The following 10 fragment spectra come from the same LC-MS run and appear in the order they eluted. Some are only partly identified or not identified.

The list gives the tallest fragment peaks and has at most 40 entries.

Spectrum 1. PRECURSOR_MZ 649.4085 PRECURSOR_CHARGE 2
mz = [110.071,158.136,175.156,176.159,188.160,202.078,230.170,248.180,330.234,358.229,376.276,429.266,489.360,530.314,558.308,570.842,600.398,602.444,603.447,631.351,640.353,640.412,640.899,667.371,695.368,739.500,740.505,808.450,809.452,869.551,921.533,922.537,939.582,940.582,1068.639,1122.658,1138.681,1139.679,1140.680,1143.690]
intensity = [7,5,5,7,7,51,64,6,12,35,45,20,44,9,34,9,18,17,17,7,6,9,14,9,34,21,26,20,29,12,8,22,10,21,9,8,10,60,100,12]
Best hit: (+229.16)-QAEHIIK(+229.16) via the M+1 peak (prob. 0.99)
Mods: a TMT 6/10/11-plex tag on the N-terminus and a TMT 6/10/11-plex tag on K7 | Explained intensity: 59%
Assignments:
110.07 → imm(H)
230.17 → tag ion
330.23 → a1
358.23 → b1
376.28 → y1
429.27 → b2
489.36 → y2
530.31 → a3
558.31 → b3
602.44 → y3
603.45 → y3 isotope
667.37 → a4
695.37 → b4
739.50 → y4
740.51 → y4 isotope
808.45 → b5
809.45 → b5 isotope
921.53 → b6
922.54 → b6 isotope
939.58 → y6
940.58 → y6 isotope

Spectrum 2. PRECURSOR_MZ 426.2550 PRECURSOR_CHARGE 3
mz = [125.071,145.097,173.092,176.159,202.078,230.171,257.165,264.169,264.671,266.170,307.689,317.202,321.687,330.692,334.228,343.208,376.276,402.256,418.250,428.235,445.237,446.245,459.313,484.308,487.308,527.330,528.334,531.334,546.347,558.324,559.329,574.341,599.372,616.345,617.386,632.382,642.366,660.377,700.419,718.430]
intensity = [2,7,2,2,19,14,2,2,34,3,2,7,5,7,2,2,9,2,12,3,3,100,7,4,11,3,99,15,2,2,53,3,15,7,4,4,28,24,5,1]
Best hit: (+229.16)-SEITAST(-18.01)K(+229.16) (prob. 0.80); (+229.16)-SEITAS(-18.01)TK(+229.16) (prob. 0.10)
Assignments, taking the likeliest candidate:
145.10 → int(TA-CO)
173.09 → int(TA)
230.17 → tag ion
264.67 → y3-H2O^2+
317.20 → b1
376.28 → y1
418.25 → a2
428.24 → b2-H2O
446.25 → b2
459.31 → y2
528.33 → y3-H2O
531.33 → a3
546.35 → y3
559.33 → b3
599.37 → y4-H2O
617.39 → y4
632.38 → a4
642.37 → b4-H2O
660.38 → b4
700.42 → y5-H2O
718.43 → y5

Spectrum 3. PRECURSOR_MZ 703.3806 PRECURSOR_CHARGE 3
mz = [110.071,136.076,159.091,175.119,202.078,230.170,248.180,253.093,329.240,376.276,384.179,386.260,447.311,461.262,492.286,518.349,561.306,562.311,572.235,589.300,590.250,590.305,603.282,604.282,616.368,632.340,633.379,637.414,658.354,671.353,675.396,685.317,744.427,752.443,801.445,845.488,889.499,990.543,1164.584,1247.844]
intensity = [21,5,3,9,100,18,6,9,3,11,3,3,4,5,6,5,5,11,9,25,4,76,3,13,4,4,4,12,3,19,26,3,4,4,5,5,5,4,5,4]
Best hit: (+229.16)-VTWQGNTTTHDHVILR via the M+1 peak (prob. 0.99)
Mods: a TMT 6/10/11-plex tag on the N-terminus | Explained intensity: 20%
Assignments:
110.07 → imm(H)
159.09 → imm(W)
175.12 → y1
230.17 → tag ion
329.24 → b1
616.37 → b3
637.41 → y5
744.43 → b4
752.44 → y6
801.45 → b5
889.50 → y7
990.54 → y8

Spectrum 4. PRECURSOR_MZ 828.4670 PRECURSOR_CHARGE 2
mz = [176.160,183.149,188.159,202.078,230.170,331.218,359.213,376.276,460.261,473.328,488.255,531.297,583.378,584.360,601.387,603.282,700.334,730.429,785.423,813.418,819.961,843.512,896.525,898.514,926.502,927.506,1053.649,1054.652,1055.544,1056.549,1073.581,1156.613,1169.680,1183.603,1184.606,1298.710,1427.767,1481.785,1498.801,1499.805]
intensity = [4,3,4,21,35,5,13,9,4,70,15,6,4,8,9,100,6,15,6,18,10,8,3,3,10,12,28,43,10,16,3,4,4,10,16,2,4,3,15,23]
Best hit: (+229.16)-EEDPIIEQPK(+229.16) (prob. 0.99)
Mods: a TMT 6/10/11-plex tag on the N-terminus and a TMT 6/10/11-plex tag on K10 | Error: +0.7 ppm | Explained intensity: 66% | Specificity: one end was not made by the enzyme
Assignments:
230.17 → tag ion
331.22 → a1
359.21 → b1
376.28 → y1
460.26 → a2
473.33 → y2
488.26 → b2
583.38 → y3-H2O
584.36 → y3-NH3
601.39 → y3
603.28 → b3
700.33 → b4
730.43 → y4
785.42 → a5
813.42 → b5
843.51 → y5
926.50 → b6
1053.65 → y7
1055.54 → b7
1183.60 → b8

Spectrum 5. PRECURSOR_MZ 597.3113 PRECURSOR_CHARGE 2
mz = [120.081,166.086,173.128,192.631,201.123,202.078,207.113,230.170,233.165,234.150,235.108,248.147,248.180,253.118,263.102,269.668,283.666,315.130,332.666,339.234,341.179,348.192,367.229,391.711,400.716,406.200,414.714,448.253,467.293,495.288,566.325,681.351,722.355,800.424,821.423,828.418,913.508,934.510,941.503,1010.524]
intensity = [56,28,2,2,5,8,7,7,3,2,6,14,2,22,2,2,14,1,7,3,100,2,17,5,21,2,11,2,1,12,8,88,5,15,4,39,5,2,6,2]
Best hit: (+229.16)-HQADFLSF (prob. 0.99)
Mods: a TMT 6/10/11-plex tag on the N-terminus | Error: +0.1 ppm | Explained intensity: 83% | Specificity: one end was not made by the enzyme
Assignments:
120.08 → imm(F)
166.09 → y1
173.13 → int(LS-CO)
201.12 → int(LS)
230.17 → tag ion
235.11 → y2-H2O
253.12 → y2
263.10 → int(DF)
315.13 → int(QAD)
332.67 → b4-NH3^2+
339.23 → a1
341.18 → b4^2+
348.19 → y3-H2O
367.23 → b1
406.20 → b5-NH3^2+
414.71 → b5^2+
467.29 → a2
495.29 → b2
566.33 → b3
681.35 → b4
800.42 → a5
828.42 → b5
913.51 → a6
941.50 → b6
1010.52 → b7-H2O

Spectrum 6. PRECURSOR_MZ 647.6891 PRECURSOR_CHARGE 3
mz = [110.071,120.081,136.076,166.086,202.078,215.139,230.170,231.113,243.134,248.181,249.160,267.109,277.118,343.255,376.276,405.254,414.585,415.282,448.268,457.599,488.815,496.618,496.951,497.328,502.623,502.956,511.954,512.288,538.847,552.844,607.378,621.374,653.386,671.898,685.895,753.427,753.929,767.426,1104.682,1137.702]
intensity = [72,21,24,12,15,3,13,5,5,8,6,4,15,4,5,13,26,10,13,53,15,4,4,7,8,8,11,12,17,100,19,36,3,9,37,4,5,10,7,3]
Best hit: (+229.16)-IK(+229.16)EFQHEYIEF (prob. 0.99)
Mods: a TMT 6/10/11-plex tag on the N-terminus and a TMT 6/10/11-plex tag on K2 | Error: +0.3 ppm | Explained intensity: 60% | Specificity: one end was not made by the enzyme
Assignments:
110.07 → imm(H)
120.08 → imm(F)
136.08 → imm(Y)
166.09 → y1
215.14 → int(IE-CO)
230.17 → tag ion
243.13 → int(IE)
267.11 → int(HE)
277.12 → y2-H2O
343.26 → b1
415.28 → b3^2+
488.82 → b4^2+
552.84 → b5^2+
621.37 → b6^2+
685.90 → b7^2+
767.43 → b8^2+
1104.68 → b5

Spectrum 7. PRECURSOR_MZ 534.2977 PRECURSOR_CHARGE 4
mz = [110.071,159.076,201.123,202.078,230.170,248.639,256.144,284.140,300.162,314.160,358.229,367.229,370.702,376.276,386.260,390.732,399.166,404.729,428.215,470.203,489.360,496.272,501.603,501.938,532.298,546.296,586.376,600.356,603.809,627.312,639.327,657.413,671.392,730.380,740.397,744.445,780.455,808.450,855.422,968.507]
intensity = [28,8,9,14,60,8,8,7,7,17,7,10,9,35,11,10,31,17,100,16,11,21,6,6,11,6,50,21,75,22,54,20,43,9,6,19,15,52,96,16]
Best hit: (+229.16)-QLEAHPWDALSAD(-18.01)LK(+229.16) (prob. 0.90)
Mods: a TMT 6/10/11-plex tag on the N-terminus, dehydration on D13 and a TMT 6/10/11-plex tag on K15 | Error: -0.3 ppm | Explained intensity: 62%
Assignments:
110.07 → imm(H)
159.08 → int(SA)
201.12 → int(LS)
230.17 → tag ion
256.14 → int(PW-CO)
284.14 → int(PW)
358.23 → b1
376.28 → y1
399.17 → int(PWD)
404.73 → b5^2+
470.20 → int(PWDA)
489.36 → y2
546.30 → b7^2+
586.38 → y3
600.36 → b3
603.81 → b8^2+
639.33 → b9^2+
657.41 → y4
671.39 → b4
730.38 → b11-H2O^2+
744.45 → y5
780.46 → a5
808.45 → b5

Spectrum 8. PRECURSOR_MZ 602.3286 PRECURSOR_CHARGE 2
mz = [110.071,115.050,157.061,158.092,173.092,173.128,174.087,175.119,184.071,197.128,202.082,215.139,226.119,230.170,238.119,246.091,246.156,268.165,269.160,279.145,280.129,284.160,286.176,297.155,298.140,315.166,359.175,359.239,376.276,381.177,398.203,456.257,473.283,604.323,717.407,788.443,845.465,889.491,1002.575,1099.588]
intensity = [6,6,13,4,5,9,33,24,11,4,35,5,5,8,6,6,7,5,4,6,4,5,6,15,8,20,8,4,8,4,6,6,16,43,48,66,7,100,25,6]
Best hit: NSLTALMNLAR (prob. 0.99)
Mods: none | Error: -1.2 ppm | Explained intensity: 84%
Assignments:
158.09 → y1-NH3
173.09 → int(TA)
174.09 → a2
175.12 → y1
184.07 → b2-H2O
197.13 → int(LT-H2O)
202.08 → b2
215.14 → int(LT)
246.09 → int(MN)
246.16 → y2
268.17 → int(LTA-H2O)
286.18 → int(LTA)
297.16 → b3-H2O
298.14 → b3-NH3
315.17 → b3
359.18 → int(LMN)
359.24 → y3
398.20 → b4-H2O
456.26 → y4-NH3
473.28 → y4
604.32 → y5
717.41 → y6
788.44 → y7
889.49 → y8
1002.58 → y9

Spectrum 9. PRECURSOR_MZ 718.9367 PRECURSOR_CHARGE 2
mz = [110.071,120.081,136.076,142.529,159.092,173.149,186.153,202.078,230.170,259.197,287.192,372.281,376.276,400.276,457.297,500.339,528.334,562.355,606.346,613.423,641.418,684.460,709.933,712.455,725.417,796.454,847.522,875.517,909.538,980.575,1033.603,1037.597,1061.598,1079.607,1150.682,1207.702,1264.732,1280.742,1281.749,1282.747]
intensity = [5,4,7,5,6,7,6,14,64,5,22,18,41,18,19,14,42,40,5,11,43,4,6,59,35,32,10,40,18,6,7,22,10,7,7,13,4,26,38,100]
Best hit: (+229.16)-GLGAIAYWK(+229.16) (prob. 0.45); (+229.16)-GLGALAYWK(+229.16) (prob. 0.45); (+229.16)-GIGALAYWK(+229.16) (prob. 0.10)
Assignments, taking the likeliest candidate:
136.08 → imm(Y)
159.09 → imm(W)
230.17 → tag ion
259.20 → a1
287.19 → b1
372.28 → a2
376.28 → y1
400.28 → b2
457.30 → b3
500.34 → a4
528.33 → b4
562.36 → y2
613.42 → a5
641.42 → b5
684.46 → a6
709.93 → precursor-H2O^2+
712.46 → b6
725.42 → y3
796.45 → y4
847.52 → a7
875.52 → b7
909.54 → y5
980.58 → y6
1033.60 → a8
1037.60 → y7
1061.60 → b8
1150.68 → y8

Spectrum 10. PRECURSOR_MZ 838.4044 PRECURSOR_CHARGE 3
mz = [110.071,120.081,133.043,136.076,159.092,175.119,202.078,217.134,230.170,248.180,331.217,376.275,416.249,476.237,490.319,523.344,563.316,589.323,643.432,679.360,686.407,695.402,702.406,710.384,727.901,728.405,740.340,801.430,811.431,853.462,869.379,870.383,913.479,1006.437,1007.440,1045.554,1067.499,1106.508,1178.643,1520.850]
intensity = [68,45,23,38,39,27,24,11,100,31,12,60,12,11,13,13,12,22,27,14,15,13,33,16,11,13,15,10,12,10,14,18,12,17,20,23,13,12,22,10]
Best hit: (+229.16)-DMILWDGSC(+57.02)VVHEAFSMER via the M+2 peak (prob. 0.80)
Assignments:
110.07 → imm(H)
120.08 → imm(F)
133.04 → imm(C(cam))
159.09 → imm(W)
175.12 → y1
230.17 → tag ion
476.24 → b2
589.32 → b3
702.41 → b4
740.34 → y6
869.38 → y7
870.38 → y7 isotope
1006.44 → y8
1007.44 → y8 isotope

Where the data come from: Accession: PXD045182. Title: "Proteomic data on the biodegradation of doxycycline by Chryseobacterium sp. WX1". Organism(s): Chryseobacterium sp. P567. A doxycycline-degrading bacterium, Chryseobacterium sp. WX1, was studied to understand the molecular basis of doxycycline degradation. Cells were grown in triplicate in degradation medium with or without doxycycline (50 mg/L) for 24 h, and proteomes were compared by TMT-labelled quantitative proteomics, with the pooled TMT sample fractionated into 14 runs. Sample details: strain: WX1; material: cells; time: 24 h; medium: doxycycline degradation medium. Digestion enzyme: trypsin. Instrument = Orbitrap Exploris 480; fragmentation = HCD.